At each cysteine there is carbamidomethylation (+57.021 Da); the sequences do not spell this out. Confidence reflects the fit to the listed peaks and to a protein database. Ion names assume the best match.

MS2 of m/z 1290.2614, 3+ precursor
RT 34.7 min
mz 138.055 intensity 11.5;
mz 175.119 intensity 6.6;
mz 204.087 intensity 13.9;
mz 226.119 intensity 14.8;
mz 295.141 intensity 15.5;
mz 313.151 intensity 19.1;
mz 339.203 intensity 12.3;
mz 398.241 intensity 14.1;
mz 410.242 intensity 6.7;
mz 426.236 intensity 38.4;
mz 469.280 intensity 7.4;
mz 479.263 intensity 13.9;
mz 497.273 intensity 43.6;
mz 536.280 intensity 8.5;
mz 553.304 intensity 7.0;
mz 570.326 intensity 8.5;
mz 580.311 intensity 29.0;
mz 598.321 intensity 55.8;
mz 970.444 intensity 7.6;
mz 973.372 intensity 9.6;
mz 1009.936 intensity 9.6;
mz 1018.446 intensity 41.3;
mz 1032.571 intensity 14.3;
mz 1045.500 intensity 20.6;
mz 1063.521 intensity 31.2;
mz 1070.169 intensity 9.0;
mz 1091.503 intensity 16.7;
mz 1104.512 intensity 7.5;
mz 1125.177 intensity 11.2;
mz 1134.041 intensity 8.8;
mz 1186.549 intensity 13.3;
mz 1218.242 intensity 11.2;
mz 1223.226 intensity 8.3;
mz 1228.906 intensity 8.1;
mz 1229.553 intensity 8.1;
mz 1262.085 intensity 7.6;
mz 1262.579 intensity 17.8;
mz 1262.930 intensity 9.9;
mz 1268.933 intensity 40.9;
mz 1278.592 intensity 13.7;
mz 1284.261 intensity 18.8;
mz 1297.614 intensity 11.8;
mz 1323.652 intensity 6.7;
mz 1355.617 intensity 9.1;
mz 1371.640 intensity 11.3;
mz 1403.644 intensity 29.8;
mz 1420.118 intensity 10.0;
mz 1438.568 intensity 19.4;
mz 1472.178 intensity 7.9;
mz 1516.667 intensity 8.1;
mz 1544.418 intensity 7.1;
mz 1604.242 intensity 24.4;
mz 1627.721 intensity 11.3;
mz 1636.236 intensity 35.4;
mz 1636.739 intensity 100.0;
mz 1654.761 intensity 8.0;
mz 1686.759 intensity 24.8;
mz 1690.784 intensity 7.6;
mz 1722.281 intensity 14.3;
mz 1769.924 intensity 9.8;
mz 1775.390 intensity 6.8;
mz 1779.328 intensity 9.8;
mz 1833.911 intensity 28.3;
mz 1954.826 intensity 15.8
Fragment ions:
175.119,y1
1032.571,y10
1833.911,y17
1262.085,y22++
1403.644,y25++
1472.178,y26++
1636.236,y30++
1686.759,y31++
1722.281,y32++
1228.906,y34+++
313.151,b3
426.236,b4
497.273,b5
598.321,b6
1063.521,b11
1018.446,b19++
1371.640,y25-CH4SO++
1604.242,y30-CH4SO++
1627.721,y30-NH3++
1654.761,y31-CH4SO++
295.141,b3-H2O
479.263,b5-H2O
580.311,b6-H2O
1045.500,b11-H2O
1009.936,b19-NH3++
398.241,a4
469.280,a5
570.326,a6
1268.933,p-CH4SO+++
1284.261,p-H2O+++
226.119,internal-PQ
339.203,internal-PQL
410.242,internal-PQLA
1262.579,y22++ isotope
1636.739,y30++ isotope
ID: SPQLATPGSSHPGEEECRN(deam)GYSLM(ox)FSPVTSLTTASR
Chance of being right: 90%
PTMs: deamidation on N19 and oxidation on M24
Bond coverage: 11 of 35
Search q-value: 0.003
Protein: Histone-lysine N-methyltransferase SETD5 (SETD5, Q9C0A6)
Residues: 865-900
Taxon: Homo sapiens
Residues whose order the peaks leave open: S1-P2, P7-S10, P12-E14, E15-N19, G20-S26, P27-S35

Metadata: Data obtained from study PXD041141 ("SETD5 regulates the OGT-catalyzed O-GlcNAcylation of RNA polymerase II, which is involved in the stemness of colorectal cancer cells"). The sample material stems from Homo sapiens. Experimental condition: strain: HEK293T; material: cells, anti-FLAG immunoprecipitate (SETD5 gel band); genotype: Flag-SETD5 and OGT overexpression; treatment: Thiamet-G (OGA inhibitor); extract: anti-FLAG immunoprecipitation, in-gel tryptic digest. The protein sample was treated with trypsin for digestion. Which instrument and fragmentation? Orbitrap Fusion Lumos and HCD.